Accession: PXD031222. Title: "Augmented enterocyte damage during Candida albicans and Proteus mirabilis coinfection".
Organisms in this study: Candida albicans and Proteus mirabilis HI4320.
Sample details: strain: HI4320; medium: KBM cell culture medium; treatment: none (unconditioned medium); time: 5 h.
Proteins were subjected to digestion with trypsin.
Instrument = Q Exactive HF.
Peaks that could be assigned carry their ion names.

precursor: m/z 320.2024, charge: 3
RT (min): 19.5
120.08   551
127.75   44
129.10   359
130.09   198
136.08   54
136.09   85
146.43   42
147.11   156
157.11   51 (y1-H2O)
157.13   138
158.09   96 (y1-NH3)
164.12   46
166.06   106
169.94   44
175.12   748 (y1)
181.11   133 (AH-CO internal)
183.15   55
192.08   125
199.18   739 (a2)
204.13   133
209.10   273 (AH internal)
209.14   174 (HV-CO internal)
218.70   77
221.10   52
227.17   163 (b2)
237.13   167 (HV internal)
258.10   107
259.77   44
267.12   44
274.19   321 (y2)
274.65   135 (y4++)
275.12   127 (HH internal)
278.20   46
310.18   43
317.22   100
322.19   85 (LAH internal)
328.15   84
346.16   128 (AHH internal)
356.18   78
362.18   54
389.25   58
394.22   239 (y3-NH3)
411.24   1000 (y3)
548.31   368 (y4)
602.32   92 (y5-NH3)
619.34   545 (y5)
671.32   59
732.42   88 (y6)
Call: ILLAHHVR
How sure: 0.99
Formula: C44H75N15O9 | Theoretical neutral mass: 957.5872 Da | Precursor mass error: -1.9 ppm | Intensity explained: 66% | Backbone bonds with an ion: 6 of 7 | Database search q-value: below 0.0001 | Protein match: NAD-capped RNA hydrolase NudC (nudC, B4EYT9) | Protein positions: 142-149 | Order not fixed by the main ion series: none